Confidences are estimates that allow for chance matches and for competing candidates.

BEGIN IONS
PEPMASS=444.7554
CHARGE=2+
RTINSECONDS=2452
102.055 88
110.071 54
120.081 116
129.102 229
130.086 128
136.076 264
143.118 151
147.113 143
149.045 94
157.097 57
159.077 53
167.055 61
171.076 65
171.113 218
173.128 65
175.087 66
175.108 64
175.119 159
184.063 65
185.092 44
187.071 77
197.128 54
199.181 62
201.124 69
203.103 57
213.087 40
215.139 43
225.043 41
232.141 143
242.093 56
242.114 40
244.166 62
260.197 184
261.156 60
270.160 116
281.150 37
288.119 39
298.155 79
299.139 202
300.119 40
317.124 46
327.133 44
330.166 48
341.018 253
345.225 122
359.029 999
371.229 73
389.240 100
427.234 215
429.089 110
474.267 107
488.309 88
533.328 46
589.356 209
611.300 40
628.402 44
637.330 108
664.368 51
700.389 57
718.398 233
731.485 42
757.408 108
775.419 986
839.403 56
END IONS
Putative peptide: LGETVELK
Posterior probability: 0.99
Other contenders: -
Elemental formula: C39H69N9O14 | Monoisotopic mass: 887.4964 Da | Share of listed intensity explained: 40% | Cleavages seen: 7 of 7 | Neutral mass: 887.496 Da | Cleavage: one end was not made by the enzyme
Peak annotations: Imm-E 102.055, y1-H2O 129.102, y1-NH3 130.086, a2 143.118, y1 147.113, b2 171.113, y2 260.197, int(GET) 288.119, int(ETV) 330.166, y3-H2O 371.229, y3 389.240, y4 488.309, y5 589.356, b6-H2O 611.300, y6-H2O 700.389, y6 718.398, y7-H2O 757.408, y7 775.419

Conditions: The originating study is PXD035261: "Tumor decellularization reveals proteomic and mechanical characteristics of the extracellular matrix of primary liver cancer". Taxonomy: Homo sapiens. The digestion used trypsin. Peptides were fragmented with HCD and the spectra were recorded on Orbitrap Fusion Lumos.